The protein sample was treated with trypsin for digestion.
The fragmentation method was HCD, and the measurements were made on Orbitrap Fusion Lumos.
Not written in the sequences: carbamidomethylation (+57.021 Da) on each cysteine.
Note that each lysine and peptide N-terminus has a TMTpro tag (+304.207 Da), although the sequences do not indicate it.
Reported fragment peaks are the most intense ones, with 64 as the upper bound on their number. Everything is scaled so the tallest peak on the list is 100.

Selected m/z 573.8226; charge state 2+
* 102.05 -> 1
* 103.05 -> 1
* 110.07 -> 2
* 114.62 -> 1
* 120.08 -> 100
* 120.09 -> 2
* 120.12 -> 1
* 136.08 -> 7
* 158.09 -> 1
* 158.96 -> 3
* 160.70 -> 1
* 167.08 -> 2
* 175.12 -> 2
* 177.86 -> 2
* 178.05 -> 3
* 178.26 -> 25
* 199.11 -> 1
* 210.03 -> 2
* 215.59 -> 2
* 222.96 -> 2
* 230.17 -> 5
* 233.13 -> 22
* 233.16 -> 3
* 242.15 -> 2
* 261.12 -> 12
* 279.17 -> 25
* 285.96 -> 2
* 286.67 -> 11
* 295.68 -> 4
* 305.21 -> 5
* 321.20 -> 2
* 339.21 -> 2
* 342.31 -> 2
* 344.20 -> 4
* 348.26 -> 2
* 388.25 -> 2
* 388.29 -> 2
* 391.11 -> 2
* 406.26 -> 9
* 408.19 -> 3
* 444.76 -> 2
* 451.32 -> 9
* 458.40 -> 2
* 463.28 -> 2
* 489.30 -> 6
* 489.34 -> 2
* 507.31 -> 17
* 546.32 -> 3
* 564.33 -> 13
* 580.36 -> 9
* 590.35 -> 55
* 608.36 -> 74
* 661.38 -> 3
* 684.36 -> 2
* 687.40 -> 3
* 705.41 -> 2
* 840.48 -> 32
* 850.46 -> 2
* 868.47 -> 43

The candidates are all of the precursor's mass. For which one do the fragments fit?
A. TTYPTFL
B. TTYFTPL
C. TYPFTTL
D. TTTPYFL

The peptide is TTTPYFL (D). For the b and y ions, the match counts are 4 for A, 2 for B, 1 for C and 6 for D.

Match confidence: 0.98
Peak annotations: 120.08 (immonium F); 136.08 (immonium Y); 199.11 (int(TP)); 233.13 (int(PY-28)); 261.12 (int(PY)); 279.17 (y2); 305.21 (cleaved tag); 406.26 (b1); 408.19 (int(PYF)); 489.30 (b2-18); 507.31 (b2); 580.36 (a3); 590.35 (b3-18); 608.36 (b3); 687.40 (b4-18); 705.41 (b4); 840.48 (a5); 850.46 (b5-18); 868.47 (b5)